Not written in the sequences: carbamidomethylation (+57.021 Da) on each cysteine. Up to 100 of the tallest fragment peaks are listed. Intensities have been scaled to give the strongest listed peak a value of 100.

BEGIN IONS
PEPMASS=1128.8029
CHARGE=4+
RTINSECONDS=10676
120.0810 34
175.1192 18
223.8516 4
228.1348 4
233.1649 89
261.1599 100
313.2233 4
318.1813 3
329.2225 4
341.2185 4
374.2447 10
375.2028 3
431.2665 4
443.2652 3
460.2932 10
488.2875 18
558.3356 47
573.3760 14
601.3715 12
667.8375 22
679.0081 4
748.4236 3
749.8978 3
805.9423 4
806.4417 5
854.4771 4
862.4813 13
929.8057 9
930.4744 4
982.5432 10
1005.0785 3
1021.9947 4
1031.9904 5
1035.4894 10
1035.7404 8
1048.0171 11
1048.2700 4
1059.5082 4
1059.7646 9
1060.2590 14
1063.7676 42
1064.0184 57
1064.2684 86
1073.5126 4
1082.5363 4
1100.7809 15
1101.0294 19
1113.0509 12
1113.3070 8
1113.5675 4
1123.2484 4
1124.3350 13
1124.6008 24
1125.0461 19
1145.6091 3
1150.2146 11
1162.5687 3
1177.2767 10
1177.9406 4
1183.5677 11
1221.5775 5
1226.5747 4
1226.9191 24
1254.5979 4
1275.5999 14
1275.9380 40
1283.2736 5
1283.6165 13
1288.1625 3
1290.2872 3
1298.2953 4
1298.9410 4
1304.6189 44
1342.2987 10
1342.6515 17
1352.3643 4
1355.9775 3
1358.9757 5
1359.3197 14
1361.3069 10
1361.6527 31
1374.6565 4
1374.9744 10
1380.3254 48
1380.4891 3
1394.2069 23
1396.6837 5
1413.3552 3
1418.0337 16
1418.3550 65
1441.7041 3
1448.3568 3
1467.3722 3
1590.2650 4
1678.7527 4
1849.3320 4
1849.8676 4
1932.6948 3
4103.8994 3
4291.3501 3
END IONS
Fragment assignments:
175.1192: y1 +R
558.3356: y5
667.8375: y11++
679.0081: y17+++
1183.5677: y29+++
1226.5747: y30+++ +E
1275.5999: y31+++ +F
1304.6189: y32+++ +S
1342.2987: y33+++ +L
1361.3069: y34+++ +G
1380.3254: y35+++ +G
1035.4894: y35++++
1418.0337: y36+++ +I
1063.7676: y36++++
261.1599: b2 +LF
374.2447: b3 +I
431.2665: b4 +G
488.2875: b5 +G
601.3715: b6 +L
233.1649: a2
460.2932: a5
573.3760: a6
228.1348: internal-IGG
318.1813: internal-FIG
341.2185: internal-IGGL
375.2028: internal-FIGG
120.0810: immonium F
1035.7404: y35++++ isotope
1064.0184: y36++++ isotope
1064.2684: y36++++ 2nd isotope
1275.9380: y31+++ isotope
1361.6527: y34+++ isotope
Candidate sequences:
- LFIGGLSFETTEESLRNYYEQWGKLTDCVVM[Oxidation]RDPASKR | highly likely
Elemental formula: C199H307N53O63S2
Theoretical neutral mass: 4511.1890 Da
Error: -1.4 ppm
Share of listed intensity explained: 61%
From protein: Heterogeneous nuclear ribonucleoproteins A2/B1 (HNRNPA2B1, P22626)
Precursor neutral mass: 4511.182 Da
Order not shown by the fragments: L1-F2, T10-Q21, W22-D27, C28-D33, P34-K37

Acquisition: The sample was obtained from Homo sapiens. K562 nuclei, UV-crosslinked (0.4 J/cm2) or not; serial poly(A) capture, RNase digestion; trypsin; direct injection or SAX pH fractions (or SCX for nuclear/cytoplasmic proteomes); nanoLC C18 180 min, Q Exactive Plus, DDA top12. Experimental condition: strain: K562; material: nuclear fraction; extract: total protein; method: nanoLC-MS/MS Q Exactive Plus, data-dependent; fraction: unfractionated. Digestion protease: trypsin. The data were collected using HCD fragmentation.